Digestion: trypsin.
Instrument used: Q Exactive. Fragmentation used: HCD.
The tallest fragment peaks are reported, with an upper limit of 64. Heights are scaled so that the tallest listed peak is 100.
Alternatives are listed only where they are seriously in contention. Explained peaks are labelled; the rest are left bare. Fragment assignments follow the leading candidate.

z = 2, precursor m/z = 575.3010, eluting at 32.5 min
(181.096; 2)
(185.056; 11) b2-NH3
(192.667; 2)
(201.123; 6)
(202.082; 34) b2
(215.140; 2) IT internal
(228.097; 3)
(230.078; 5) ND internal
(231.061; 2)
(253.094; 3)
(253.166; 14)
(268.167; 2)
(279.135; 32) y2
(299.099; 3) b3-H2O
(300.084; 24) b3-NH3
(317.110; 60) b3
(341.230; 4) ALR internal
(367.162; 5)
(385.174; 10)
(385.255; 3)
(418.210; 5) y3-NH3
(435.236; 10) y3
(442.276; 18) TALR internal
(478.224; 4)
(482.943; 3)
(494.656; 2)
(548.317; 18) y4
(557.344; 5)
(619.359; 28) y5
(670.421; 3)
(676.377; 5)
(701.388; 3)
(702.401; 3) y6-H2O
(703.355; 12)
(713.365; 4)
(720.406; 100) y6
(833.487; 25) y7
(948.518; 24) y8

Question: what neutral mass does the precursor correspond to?
The m/z less the proton mass (1.00728), all multiplied by 2, is 1148.587 Da.

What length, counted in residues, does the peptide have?
10 amino acid residues.

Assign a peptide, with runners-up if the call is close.
1. SNDITALRPY (confidence 99%)

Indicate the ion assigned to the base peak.
You are looking at y6 at m/z 720.406, which corresponds to the last 6 residues (TALRPY), charge 1+.

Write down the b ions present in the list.
b2 and b3.